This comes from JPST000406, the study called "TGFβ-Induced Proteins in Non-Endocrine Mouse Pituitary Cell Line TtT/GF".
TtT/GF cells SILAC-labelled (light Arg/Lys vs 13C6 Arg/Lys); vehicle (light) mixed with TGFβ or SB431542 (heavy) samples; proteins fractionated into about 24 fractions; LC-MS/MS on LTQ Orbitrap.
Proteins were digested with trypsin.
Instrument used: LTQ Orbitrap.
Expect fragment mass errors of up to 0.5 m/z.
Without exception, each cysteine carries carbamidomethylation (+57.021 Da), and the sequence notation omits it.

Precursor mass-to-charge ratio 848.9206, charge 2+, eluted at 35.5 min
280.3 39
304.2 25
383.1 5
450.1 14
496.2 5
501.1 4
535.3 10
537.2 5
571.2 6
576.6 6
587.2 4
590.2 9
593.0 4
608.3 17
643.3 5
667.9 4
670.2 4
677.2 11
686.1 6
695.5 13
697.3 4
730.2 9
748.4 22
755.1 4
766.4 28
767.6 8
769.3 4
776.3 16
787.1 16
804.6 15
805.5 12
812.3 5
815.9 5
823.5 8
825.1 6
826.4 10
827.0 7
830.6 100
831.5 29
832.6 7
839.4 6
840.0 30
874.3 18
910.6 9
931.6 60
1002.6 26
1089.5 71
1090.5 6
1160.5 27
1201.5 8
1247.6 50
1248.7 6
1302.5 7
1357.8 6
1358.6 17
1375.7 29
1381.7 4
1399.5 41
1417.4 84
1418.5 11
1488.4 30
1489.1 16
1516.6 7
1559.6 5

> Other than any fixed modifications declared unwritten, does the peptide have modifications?
The answer is yes: a heavy SILAC label on R17.

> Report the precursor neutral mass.
That works out to 1695.827 Da: (m/z − 1.00728) × 2.

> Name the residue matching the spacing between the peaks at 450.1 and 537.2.
Between the peaks lies a gap of 87.1, matching serine (S), for which the residue mass is 87.0.

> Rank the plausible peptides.
HALQSASAGSGSFTDVR[+6.0201] (confidence 99%)

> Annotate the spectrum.
  280.3 y2
  496.2 y4
  643.3 y5
  730.2 y6
  787.1 y7
  874.3 y8
  931.6 y9
  1002.6 y10
  1089.5 y11
  1160.5 y12
  1247.6 y13
  1375.7 y14
  1488.4 y15
  450.1 b4
  537.2 b5
  608.3 b6
  695.5 b7
  766.4 b8
  823.5 b9
  910.6 b10
  1201.5 b13
  1302.5 b14
  1417.4 b15
  1516.6 b16
  769.3 y7-H2O
  1357.8 y14-H2O
  1358.6 y14-NH3
  304.2 b3-H2O
  590.2 b6-H2O
  677.2 b7-H2O
  748.4 b8-H2O
  1399.5 b15-H2O
  840.0 parent-H2O 2+
  767.6 b8 isotope
  1090.5 y11 isotope
  1248.7 y13 isotope
  1418.5 b15 isotope

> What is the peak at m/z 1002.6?
The signal at m/z 1002.6 corresponds to y10, namely the last 10 residues (AGSGSFTDVR), charge 1+.

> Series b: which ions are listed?
b4, b5, b6, b7, b8, b9, b10, b13, b14, b15 and b16.

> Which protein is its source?
Fibronectin (Fn1, P11276), residues 274 to 290.

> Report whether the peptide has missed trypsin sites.
No, none.